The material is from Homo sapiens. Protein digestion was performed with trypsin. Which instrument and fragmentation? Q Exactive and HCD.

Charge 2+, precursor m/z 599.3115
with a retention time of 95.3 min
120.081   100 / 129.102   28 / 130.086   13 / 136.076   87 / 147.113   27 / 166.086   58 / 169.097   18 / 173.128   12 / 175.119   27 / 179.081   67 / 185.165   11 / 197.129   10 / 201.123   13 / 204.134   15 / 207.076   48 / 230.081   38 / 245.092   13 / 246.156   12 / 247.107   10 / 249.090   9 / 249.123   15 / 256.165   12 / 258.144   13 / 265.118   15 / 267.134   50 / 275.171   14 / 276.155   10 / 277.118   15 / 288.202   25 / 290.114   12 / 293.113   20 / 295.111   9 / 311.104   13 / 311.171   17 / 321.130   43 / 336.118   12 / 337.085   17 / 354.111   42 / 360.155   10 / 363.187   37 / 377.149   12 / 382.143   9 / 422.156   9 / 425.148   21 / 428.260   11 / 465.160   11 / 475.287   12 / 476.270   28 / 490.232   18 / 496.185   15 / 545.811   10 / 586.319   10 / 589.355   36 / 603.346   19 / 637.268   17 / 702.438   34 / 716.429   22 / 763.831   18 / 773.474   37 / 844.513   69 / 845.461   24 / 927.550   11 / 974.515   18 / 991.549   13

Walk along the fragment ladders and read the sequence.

Since the precursor at m/z 599.3115 has charge 2+, its neutral mass is 1196.608 Da.

y fragments, read from the C-terminus, starting with one water and one proton (19.018):
y1 147.113: +128.095 = K
y2 276.155: +129.042 = E
y3 363.187: +87.032 = S
y4 476.270: +113.083 = L/I
y5 589.355: +113.085 = L/I
y6 702.438: +113.083 = L/I
y7 773.474: +71.036 = A
y8 844.513: +71.039 = A
y9 991.549: +147.036 = M(+15.99)
The whole peptide (MH+) lies 206.07 above the last y ion, matching Y with the terminal +43.01

Here is the b series, read from the N-terminus and starting from a proton (1.007):
b1 207.076: +206.069 = Y with the terminal +43.01
b2 354.111: +147.035 = M(+15.99)
b3 425.148: +71.037 = A
b4 496.185: +71.037 = A

Match: [+43.0058]-YM[+15.9949]AAIILSEK, calculated mass 1196.611 Da. These steps cannot tell L from I.

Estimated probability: 0.85
Peak labels: y1 at 147.11 | y2 at 276.16 | y3 at 363.19 | y4 at 476.27 | y5 at 589.36 | y6 at 702.44 | y7 at 773.47 | y8 at 844.51 | y9 at 991.55 | b1 at 207.08 | b2 at 354.11 | b3 at 425.15 | b4 at 496.19 | y1-H2O at 129.10 | y1-NH3 at 130.09 | y2-H2O at 258.14 | y9-CH4SO at 927.55 | y9-NH3 at 974.52 | b2-CH4SO at 290.11 | a1 at 179.08 | internal LS-CO at 173.13 | internal LS at 201.12 | internal AAI at 256.17 | imm. Y at 136.08